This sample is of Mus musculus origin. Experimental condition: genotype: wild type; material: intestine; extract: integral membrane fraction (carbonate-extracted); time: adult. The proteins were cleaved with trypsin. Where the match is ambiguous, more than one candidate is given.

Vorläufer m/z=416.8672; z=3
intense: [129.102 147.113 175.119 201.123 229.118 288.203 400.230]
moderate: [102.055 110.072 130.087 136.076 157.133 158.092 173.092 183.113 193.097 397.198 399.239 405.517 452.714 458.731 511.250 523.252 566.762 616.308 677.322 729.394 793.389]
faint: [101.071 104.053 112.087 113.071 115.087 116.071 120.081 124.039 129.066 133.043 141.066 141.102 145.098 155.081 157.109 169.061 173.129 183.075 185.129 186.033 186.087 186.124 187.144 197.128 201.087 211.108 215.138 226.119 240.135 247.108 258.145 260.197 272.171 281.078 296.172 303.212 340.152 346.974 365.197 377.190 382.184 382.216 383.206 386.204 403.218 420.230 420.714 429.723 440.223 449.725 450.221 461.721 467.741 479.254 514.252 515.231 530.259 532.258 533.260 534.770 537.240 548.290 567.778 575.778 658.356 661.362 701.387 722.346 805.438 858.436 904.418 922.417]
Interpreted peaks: imm. Q = 101.071, imm. E = 102.055, y1-H2O = 129.102, y1-NH3 = 130.087, imm. C(cam) = 133.043, y1 = 147.113, a2 = 158.092, b2-NH3 = 169.061, b2 = 186.087, y2 = 260.197, y6++ = 403.218, y3 = 420.230, y7-H2O++ = 458.731, y7++ = 467.741, y8-H2O++ = 523.252, y8++ = 532.258, y4 = 548.290, y9++ = 567.778, y5 = 677.322, y6 = 805.438
First choice: NAEEKEQC(cam)LK
P(correct): 99%
Chemical formula: C50H85N15O20S
Theoretical neutral mass: 1247.5816 Da
Mass error: -1.5 ppm
Explained intensity: 26%
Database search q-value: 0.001
Taxon: Mus musculus
Specificity: one end was not made by the enzyme